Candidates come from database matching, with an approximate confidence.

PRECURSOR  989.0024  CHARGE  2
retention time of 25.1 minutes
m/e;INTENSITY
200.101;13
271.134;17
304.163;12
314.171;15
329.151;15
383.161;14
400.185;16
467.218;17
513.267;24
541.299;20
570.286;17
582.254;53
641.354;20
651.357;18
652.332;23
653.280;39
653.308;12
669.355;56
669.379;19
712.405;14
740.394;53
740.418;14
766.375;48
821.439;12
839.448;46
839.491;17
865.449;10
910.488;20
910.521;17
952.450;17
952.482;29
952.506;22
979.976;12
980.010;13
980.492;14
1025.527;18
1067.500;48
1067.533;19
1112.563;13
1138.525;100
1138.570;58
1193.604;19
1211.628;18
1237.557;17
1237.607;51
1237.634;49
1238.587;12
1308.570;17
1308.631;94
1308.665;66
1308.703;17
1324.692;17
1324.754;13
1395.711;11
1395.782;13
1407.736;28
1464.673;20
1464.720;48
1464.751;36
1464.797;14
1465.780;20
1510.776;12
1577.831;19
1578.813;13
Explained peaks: b2 (200.101); y2 (304.163); AEL internal (314.171); b4-NH3 (383.161); b4 (400.185); y3 (467.218); b5 (513.267); b6 (570.286); y4 (582.254); b7-H2O (651.357); b7-NH3 (652.332); y5 (653.280); b7 (669.355); b8 (740.394); y6 (766.375); b9-H2O (821.439); b9 (839.448); y7 (865.449); b10 (910.488); y8 (952.482); p-H2O^2 (980.010); p-NH3^2 (980.492); b11 (1025.527); y9 (1067.500); b12 (1112.563); y10 (1138.525); b13-H2O (1193.604); b13 (1211.628); y11 (1237.607); y12 (1308.631); b14 (1324.692); y13 (1407.736); y14 (1464.720); b16 (1510.776); y15 (1577.831)
Proposed peptide: AQAELGVAVADSVLADYER
Estimated probability: 99%
Formula: C85H137N23O31
Theoretical neutral mass: 1975.9851 Da
Share of listed intensity explained: 63%
Bond coverage: 15 of 18
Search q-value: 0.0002
Precursor neutral mass: 1975.990 Da

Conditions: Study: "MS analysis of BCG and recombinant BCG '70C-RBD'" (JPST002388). Sample details: organism: Mycobacterium bovis BCG; medium: Sauton medium; extract: SDS-PAGE gel band, in-gel trypsin digest. Enzyme used for proteolysis: trypsin. Instrument | TripleTOF 5600.